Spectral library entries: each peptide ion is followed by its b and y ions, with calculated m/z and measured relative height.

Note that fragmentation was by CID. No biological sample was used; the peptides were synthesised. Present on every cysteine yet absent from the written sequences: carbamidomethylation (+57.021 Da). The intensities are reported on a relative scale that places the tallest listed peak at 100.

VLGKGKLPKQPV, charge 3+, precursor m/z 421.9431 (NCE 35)
m/z 213.16 (I=13) <b2>;
m/z 215.14 (I=13) <y2>;
m/z 228.15 (I=1) <b5²⁺>;
m/z 270.18 (I=1) <b3>;
m/z 284.68 (I=29) <y5²⁺>;
m/z 292.20 (I=1) <b6²⁺>;
m/z 341.22 (I=11) <y6²⁺>;
m/z 343.20 (I=2) <y3>;
m/z 348.74 (I=17) <b7²⁺>;
m/z 397.27 (I=1) <b8²⁺>;
m/z 398.28 (I=2) <b4>;
m/z 405.27 (I=1) <y7²⁺>;
m/z 433.78 (I=3) <y8²⁺>;
m/z 455.30 (I=1) <b5>;
m/z 461.32 (I=8) <b9²⁺>;
m/z 471.29 (I=2) <y4>;
m/z 497.82 (I=3) <y9²⁺>;
m/z 525.35 (I=26) <b10²⁺>;
m/z 526.33 (I=100) <y10²⁺>;
m/z 568.35 (I=29) <y5>;
m/z 573.87 (I=12) <b11²⁺>;
m/z 582.88 (I=85) <y11²⁺>;
m/z 583.39 (I=85) <b6>;
m/z 681.43 (I=3) <y6>;
m/z 696.48 (I=7) <b7>;
m/z 793.53 (I=1) <b8>;
m/z 809.52 (I=1) <y7>;
m/z 866.55 (I=2) <y8>;
m/z 921.62 (I=1) <b9>

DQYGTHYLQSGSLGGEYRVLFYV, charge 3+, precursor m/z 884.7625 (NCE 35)
m/z 281.15 (I=4) <y2>;
m/z 407.16 (I=1) <b3>;
m/z 428.22 (I=6) <y3>;
m/z 433.18 (I=1) <b7²⁺>;
m/z 464.18 (I=1) <b4>;
m/z 480.27 (I=1) <y7²⁺>;
m/z 489.72 (I=1) <b8²⁺>;
m/z 541.30 (I=1) <y4>;
m/z 565.23 (I=1) <b5>;
m/z 573.30 (I=1) <y9²⁺>;
m/z 597.26 (I=1) <b10²⁺>;
m/z 601.81 (I=1) <y10²⁺>;
m/z 640.37 (I=1) <y5>;
m/z 658.36 (I=1) <y11²⁺>;
m/z 669.29 (I=1) <b12²⁺>;
m/z 701.87 (I=1) <y12²⁺>;
m/z 702.28 (I=1) <b6>;
m/z 725.83 (I=4) <b13²⁺>;
m/z 730.38 (I=1) <y13²⁺>;
m/z 754.34 (I=5) <b14²⁺>;
m/z 773.90 (I=1) <y14²⁺>;
m/z 782.85 (I=2) <b15²⁺>;
m/z 796.47 (I=2) <y6>;
m/z 837.93 (I=1) <y15²⁺>;
m/z 847.38 (I=5) <b16²⁺>;
m/z 865.35 (I=2) <b7>;
m/z 894.47 (I=1) <y16²⁺>;
m/z 928.91 (I=1) <b17²⁺>;
m/z 959.53 (I=2) <y7>;
m/z 976.00 (I=1) <y17²⁺>;
m/z 978.43 (I=1) <b8>;
m/z 1006.96 (I=8) <b18²⁺>;
m/z 1044.53 (I=1) <y18²⁺>;
m/z 1056.49 (I=13) <b19²⁺>;
m/z 1088.58 (I=1) <y8>;
m/z 1106.49 (I=1) <b9>;
m/z 1113.03 (I=100) <b20²⁺>;
m/z 1123.57 (I=1) <y20²⁺>;
m/z 1145.60 (I=1) <y9>;
m/z 1186.57 (I=76) <b21²⁺>;
m/z 1193.52 (I=1) <b10>;
m/z 1202.62 (I=2) <y10>;
m/z 1250.54 (I=1) <b11>;
m/z 1268.10 (I=6) <b22²⁺>;
m/z 1269.13 (I=3) <y22²⁺>;
m/z 1315.70 (I=1) <y11>;
m/z 1337.58 (I=1) <b12>;
m/z 1402.74 (I=1) <y12>;
m/z 1450.66 (I=1) <b13>;
m/z 1507.68 (I=1) <b14>;
m/z 1546.79 (I=1) <y14>;
m/z 1564.70 (I=1) <b15>;
m/z 1674.85 (I=1) <y15>;
m/z 1693.75 (I=1) <b16>

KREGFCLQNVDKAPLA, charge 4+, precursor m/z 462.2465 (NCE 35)
m/z 143.11 (I=1) <b2²⁺>;
m/z 157.76 (I=1) <b4³⁺>;
m/z 203.14 (I=1) <y2>;
m/z 236.14 (I=1) <b4²⁺>;
m/z 250.17 (I=1) <y5²⁺>;
m/z 260.13 (I=1) <b6³⁺>;
m/z 285.20 (I=1) <b2>;
m/z 300.19 (I=2) <y3>;
m/z 307.68 (I=1) <y6²⁺>;
m/z 340.51 (I=4) <b8³⁺>;
m/z 357.21 (I=4) <y7²⁺>;
m/z 371.23 (I=1) <y4>;
m/z 378.52 (I=19) <b9³⁺>;
m/z 389.69 (I=2) <b6²⁺>;
m/z 411.55 (I=73) <b10³⁺>;
m/z 414.23 (I=2) <y8²⁺>;
m/z 414.25 (I=2) <b3>;
m/z 446.23 (I=3) <b7²⁺>;
m/z 449.89 (I=6) <b11³⁺>;
m/z 471.27 (I=1) <b4>;
m/z 478.26 (I=1) <y9²⁺>;
m/z 492.59 (I=1) <b12³⁺>;
m/z 499.32 (I=4) <y5>;
m/z 510.26 (I=9) <b8²⁺>;
m/z 516.26 (I=35) <b13³⁺>;
m/z 534.81 (I=1) <y10²⁺>;
m/z 567.28 (I=88) <b9²⁺>;
m/z 573.29 (I=50) <y15³⁺>;
m/z 614.35 (I=100) <y6>;
m/z 616.81 (I=10) <b10²⁺>;
m/z 618.34 (I=1) <b5>;
m/z 674.33 (I=2) <b11²⁺>;
m/z 688.36 (I=1) <y12²⁺>;
m/z 713.42 (I=3) <y7>;
m/z 738.37 (I=1) <b12²⁺>;
m/z 773.89 (I=1) <b13²⁺>;
m/z 778.37 (I=1) <b6>;
m/z 822.42 (I=1) <b14²⁺>;
m/z 827.46 (I=1) <y8>;
m/z 891.45 (I=1) <b7>